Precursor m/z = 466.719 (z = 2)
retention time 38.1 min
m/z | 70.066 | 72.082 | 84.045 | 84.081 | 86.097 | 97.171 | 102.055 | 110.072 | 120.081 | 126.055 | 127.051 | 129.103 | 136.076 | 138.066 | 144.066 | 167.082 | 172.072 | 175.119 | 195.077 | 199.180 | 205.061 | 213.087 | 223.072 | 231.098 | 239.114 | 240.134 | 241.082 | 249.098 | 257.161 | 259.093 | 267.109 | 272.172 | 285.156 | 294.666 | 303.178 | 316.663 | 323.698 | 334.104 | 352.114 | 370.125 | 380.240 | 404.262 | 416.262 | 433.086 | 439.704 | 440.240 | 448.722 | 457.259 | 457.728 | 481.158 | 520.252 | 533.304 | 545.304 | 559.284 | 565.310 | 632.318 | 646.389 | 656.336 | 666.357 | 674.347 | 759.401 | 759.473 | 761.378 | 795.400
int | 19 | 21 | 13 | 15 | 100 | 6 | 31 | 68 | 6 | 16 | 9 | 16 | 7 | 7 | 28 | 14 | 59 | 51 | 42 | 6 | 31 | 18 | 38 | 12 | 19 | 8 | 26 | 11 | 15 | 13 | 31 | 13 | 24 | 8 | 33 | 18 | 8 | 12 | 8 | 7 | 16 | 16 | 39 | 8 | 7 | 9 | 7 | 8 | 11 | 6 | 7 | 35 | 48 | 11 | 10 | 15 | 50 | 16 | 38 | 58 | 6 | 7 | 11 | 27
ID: EEEEIQR
P(correct): 0.99
Elemental formula: C37H61N11O17
From protein: Uncharacterized protein (Dmel\CG4554, Q9W246)
Position in protein: 1727-1733
Species: Drosophila melanogaster
Order not fixed by the main ion series: none
Annotation:
immonium E-H2O	84.045
immonium L/I	86.097
a1+	102.055
y1+	175.119
a2+	231.098
b2-H2O+	241.082
b2+	259.093
y2+	303.178
b3-H2O+	370.125
y3+	416.262
y4+	545.304
y5-H2O+	656.336
y5+	674.347
Probable co-eluting peptide: GNILETKR (2+), giving b2+ 172.072, b3+ 285.156, y3+ 404.262, y4+ 533.304, y5+ 646.389, y6+ 759.473

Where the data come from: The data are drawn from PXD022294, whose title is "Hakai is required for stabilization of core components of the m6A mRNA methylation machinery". The sample originates from Drosophila melanogaster. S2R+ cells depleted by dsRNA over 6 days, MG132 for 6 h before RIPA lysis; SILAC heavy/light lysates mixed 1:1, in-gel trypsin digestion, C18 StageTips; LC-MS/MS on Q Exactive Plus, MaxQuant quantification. Recorded for this sample: strain: S2R+; material: cells; genotype: control knockdown (lacZ dsRNA). The proteins were cleaved with trypsin. Precursors were fragmented using HCD; instrument: Q Exactive Plus.